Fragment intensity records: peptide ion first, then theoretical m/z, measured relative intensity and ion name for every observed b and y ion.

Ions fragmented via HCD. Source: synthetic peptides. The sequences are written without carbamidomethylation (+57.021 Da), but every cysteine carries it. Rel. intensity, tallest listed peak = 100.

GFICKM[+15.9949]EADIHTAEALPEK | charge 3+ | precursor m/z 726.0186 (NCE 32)
147.113	28	y1
205.097	16	b2
276.155	6	y2
318.181	14	b3
373.208	100	y3
478.212	8	b4
486.292	7	y4
498.261	28	y9 2+
534.728	2	b9 2+
554.803	23	y10 2+
557.329	8	y5
606.307	2	b5
647.836	5	y12 2+
659.800	10	b11 2+
686.372	8	y6
710.323	9	b12 2+
712.357	5	y13 2+
745.842	2	b13 2+
753.342	4	b6
757.409	20	y7
785.875	8	y14 2+
810.363	14	b14 2+
845.882	26	b15 2+
849.922	6	y15 2+
858.457	42	y8
882.385	4	b7
902.424	14	b16 2+
929.937	14	y16 2+
953.422	2	b8
986.479	6	y17 2+
995.516	13	y9
1068.449	24	b9
1181.533	10	b10

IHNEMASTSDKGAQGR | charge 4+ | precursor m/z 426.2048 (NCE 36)
175.119	7	y1
232.140	8	y2
247.622	2	b4 2+
251.150	38	b2
308.680	15	y6 2+
360.199	12	y3
365.193	21	b3
366.193	10	y7 2+
409.709	21	y8 2+
431.236	15	y4
460.233	13	y9 2+
488.258	100	y5
494.236	50	b4
503.749	12	y10 2+
539.268	7	y11 2+
616.353	29	y6
625.276	10	b5
696.313	4	b6
731.379	14	y7
818.411	16	y8
919.459	1	y9

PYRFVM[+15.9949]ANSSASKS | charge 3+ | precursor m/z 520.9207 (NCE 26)
106.050	9	y1
234.145	21	y2
240.127	2	y5 2+
261.123	7	b2
282.650	3	b4 2+
283.643	5	y6 2+
321.177	16	y3
332.184	23	b5 2+
340.664	7	y7 2+
376.183	4	y8 2+
392.214	22	y4
405.702	100	b6 2+
417.224	8	b3
441.221	32	b7 2+
449.700	6	y9 2+
479.246	42	y5
498.242	63	b8 2+
499.235	10	y10 2+
541.758	32	b9 2+
564.293	5	b4
566.278	62	y6
572.769	1	y11 2+
585.274	10	b10 2+
620.793	14	b11 2+
650.819	25	y12 2+
663.361	16	b5
664.309	21	b12 2+
680.321	29	y7
728.356	5	b13 2+
732.351	40	y13 2+
751.358	27	y8
810.397	13	b6
881.434	11	b7
898.393	7	y9
995.477	5	b8
997.462	1	y10
1082.509	2	b9
1327.610	2	b12

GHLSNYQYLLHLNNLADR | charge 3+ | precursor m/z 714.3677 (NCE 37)
175.119	25	y1
181.095	3	y3 2+
195.088	100	b2
308.172	19	b3
336.659	2	b6 2+
361.183	5	y3
395.204	3	b4
400.688	1	b7 2+
474.267	4	y4
476.752	10	y8 2+
509.247	4	b5
533.294	2	y9 2+
588.310	7	y5
671.367	2	y11 2+
672.310	5	b6
702.353	29	y6
800.369	8	b7
815.437	37	y7
816.928	2	y13 2+
917.466	3	y15 2+
952.496	38	y8
963.432	6	b8
1065.580	24	y9
1076.516	4	b9
1178.664	13	y10
1189.600	3	b10
1341.727	9	y11
1469.786	3	y12